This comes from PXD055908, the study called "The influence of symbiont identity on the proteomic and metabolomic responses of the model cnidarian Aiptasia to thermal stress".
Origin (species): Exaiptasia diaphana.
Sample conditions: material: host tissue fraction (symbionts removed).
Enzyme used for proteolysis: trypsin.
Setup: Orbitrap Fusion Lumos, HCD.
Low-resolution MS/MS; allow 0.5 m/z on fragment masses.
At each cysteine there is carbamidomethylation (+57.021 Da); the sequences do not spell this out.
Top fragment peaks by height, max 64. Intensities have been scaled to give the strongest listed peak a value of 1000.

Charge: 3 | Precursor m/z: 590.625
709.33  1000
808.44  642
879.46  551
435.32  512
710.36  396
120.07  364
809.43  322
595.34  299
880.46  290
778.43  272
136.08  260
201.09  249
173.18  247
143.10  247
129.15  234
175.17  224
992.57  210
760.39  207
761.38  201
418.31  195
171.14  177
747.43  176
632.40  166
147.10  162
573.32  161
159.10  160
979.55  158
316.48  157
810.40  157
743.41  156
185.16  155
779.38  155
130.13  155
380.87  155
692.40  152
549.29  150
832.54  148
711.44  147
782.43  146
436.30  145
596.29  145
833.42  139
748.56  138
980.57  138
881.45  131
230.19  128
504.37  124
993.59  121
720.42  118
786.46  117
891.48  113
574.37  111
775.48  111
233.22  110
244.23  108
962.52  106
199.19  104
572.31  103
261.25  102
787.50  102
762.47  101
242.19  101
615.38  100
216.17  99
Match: LGTNYTQLAVNCPYR
Assignment confidence: almost certain, 99%
PTMs: only the fixed ones
Molecular formula: C77H120N22O24S
Matched intensity: 54%
Backbone bonds with an ion: 9 of 14
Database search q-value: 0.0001
Residues the ladder does not order: L1-G2, T3-Y5, T6-Q7, P13-Y14
Marked peaks: 136.08 = imm Y, 143.10 = a2, 171.14 = b2, 175.17 = y1, 244.23 = a3, 380.87 = b7-H2O++, 435.32 = y3, 436.30 = y3 iso1, 549.29 = b5, 595.34 = y4, 596.29 = y4 iso1, 632.40 = b6-H2O, 709.33 = y5, 710.36 = y5 iso1, 760.39 = b7-H2O, 778.43 = b7, 779.38 = b7 iso1, 808.44 = y6, 809.43 = y6 iso1, 879.46 = y7, 880.46 = y7 iso1, 891.48 = b8, 962.52 = b9, 992.57 = y8, 993.59 = y8 iso1